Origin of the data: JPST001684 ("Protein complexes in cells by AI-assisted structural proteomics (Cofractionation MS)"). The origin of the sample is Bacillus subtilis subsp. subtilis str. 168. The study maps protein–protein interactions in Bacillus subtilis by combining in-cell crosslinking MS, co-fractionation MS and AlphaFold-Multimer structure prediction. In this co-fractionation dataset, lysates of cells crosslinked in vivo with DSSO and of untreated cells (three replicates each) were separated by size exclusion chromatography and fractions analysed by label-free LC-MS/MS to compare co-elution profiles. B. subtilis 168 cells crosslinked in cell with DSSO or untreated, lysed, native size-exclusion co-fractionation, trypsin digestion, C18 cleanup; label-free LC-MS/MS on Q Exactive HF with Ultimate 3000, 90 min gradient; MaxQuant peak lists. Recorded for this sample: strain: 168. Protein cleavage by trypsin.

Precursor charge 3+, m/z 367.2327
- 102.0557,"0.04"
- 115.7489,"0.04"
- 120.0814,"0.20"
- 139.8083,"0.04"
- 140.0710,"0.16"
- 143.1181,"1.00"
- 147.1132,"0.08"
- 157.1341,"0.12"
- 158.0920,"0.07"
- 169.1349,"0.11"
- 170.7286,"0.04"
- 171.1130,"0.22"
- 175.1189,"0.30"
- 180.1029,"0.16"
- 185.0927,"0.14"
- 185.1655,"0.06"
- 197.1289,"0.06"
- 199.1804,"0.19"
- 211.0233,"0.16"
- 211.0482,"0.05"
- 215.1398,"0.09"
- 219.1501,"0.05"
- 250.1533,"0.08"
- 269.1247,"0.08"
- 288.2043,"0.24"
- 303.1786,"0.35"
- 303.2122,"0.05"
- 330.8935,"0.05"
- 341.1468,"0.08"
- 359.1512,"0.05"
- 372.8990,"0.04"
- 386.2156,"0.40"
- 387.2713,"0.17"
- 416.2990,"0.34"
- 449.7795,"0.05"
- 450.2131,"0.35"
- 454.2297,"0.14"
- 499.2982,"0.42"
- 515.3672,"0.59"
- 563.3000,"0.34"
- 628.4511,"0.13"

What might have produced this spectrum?
QTELIVLRK
Assignment confidence: 99%

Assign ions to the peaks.
102.0557	E immonium
147.1132	y1
303.2122	y2
341.1468	b3-H2O
416.2990	y3
454.2297	b4-H2O
515.3672	y4
628.4511	y5

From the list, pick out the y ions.
y1, y2, y3, y4 and y5.

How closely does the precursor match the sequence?
Referenced to the computed m/z of 367.2326, the error is +0.2 ppm.